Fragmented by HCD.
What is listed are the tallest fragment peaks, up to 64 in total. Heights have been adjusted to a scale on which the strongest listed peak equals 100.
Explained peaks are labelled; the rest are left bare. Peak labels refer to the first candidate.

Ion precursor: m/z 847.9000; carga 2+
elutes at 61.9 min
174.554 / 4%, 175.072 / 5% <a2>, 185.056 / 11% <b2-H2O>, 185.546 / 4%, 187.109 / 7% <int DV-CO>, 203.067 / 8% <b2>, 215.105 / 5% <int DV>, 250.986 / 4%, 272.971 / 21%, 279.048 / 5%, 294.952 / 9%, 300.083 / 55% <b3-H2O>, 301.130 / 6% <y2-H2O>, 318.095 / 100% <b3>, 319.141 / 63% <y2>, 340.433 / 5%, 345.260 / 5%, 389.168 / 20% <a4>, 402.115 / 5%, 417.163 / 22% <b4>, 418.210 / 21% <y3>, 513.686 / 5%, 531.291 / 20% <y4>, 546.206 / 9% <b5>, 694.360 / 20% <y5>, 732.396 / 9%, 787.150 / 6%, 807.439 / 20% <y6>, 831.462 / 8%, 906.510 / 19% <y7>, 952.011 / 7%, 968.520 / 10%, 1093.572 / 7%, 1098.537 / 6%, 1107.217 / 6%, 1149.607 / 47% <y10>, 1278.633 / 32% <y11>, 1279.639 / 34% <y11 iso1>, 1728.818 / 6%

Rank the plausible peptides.
DSDVEGGEVLYLVHY
Estimated confidence: confident
Could also be: nothing close